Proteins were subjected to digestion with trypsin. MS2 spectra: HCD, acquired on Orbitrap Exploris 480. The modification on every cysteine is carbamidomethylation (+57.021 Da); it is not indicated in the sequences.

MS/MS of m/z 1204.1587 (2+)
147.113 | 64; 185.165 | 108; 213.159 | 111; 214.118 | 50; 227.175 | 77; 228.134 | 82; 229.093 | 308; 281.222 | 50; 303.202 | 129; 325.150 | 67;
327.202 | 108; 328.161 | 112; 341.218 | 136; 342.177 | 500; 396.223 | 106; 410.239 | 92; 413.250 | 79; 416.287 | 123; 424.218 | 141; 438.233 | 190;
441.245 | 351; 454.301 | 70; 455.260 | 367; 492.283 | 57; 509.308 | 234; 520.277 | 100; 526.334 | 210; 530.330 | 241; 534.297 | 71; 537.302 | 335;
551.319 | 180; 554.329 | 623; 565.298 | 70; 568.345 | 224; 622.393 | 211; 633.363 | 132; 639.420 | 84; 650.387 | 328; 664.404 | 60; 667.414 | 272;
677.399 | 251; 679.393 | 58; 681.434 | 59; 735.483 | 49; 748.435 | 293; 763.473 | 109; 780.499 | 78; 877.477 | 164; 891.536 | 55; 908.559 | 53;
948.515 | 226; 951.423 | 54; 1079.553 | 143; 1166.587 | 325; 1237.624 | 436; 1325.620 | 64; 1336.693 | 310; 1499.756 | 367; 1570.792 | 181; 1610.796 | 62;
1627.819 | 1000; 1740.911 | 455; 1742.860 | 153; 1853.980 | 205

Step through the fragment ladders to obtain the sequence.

The precursor at m/z 1204.1587 with charge 2+ has a neutral mass of 2406.303 Da.

In the y series, reading runs from the C-terminus and begins at water plus a proton (19.018):
y1 147.113: +128.095 = K
y(n) 303.202: +156.089 = a gap that fits R, or G + V (order open)
y(n) 416.287: +113.085 = L/I
y(n) 530.330: +114.043 = N
y(n) 677.399: +147.069 = F
y(n) 748.435: +71.036 = A
y(n) 877.477: +129.042 = E
y(n) 948.515: +71.038 = A
y(n) 1079.553: +131.038 = M
y(n) 1166.587: +87.034 = S
y(n) 1237.624: +71.037 = A
y(n) 1336.693: +99.069 = V
y(n) 1499.756: +163.063 = Y
y(n) 1570.792: +71.036 = A
y(n) 1627.819: +57.027 = G
y(n) 1740.911: +113.092 = L/I
y(n) 1853.980: +113.069 = L/I
Final y -> MH+: 553.33 = unidentified residues

From a start of one proton (1.007), the b ions read from the N-terminal end:
b2 213.159: +212.152 = a gap that fits L/I + V (order open)
b3 327.202: +114.043 = N
b4 441.245: +114.043 = N
b5 554.329: +113.084 = L/I
b6 667.414: +113.085 = L/I
b7 780.499: +113.085 = L/I
b(n) 908.559: +128.060 = a gap that fits Q, or A + G (order open)

That gives [gap 212.152]NNLLLGAYVASMAEAFNL[gap 156.089]K; these steps do not settle the rest. L stands for leucine or isoleucine, which have the same mass.

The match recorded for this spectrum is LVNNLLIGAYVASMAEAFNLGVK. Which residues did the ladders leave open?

The gap of 212.152 is LV, calculated 212.152.
The gap of 156.089 is GV, calculated 156.090.
Peptide mass: 2406.298 Da (calculated).

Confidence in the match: 99%
Peak labels: 147.113: y1 | 185.165: a2 | 213.159: b2 | 214.118: internal VN | 227.175: internal LL | 228.134: internal NL | 229.093: internal NN | 303.202: y3 | 327.202: b3 | 328.161: internal VNN | 341.218: internal NLL | 342.177: internal NNL | 413.250: a4 | 416.287: y4 | 424.218: b4-17 | 441.245: b4 | 454.301: internal NLLI | 455.260: internal NNLL | 526.334: a5 | 530.330: y5 | 537.302: b5-17 | 554.329: b5 | 639.420: a6 | 650.387: b6-17 | 667.414: b6 | 677.399: y6 | 748.435: y7 | 763.473: b7-17 | 780.499: b7 | 877.477: y8 | 891.536: b9-17 | 908.559: b9 | 948.515: y9 | 1079.553: y10 | 1166.587: y11 | 1237.624: y12 | 1336.693: y13 | 1499.756: y14 | 1570.792: y15 | 1610.796: y16-17 | 1627.819: y16 | 1740.911: y17 | 1853.980: y18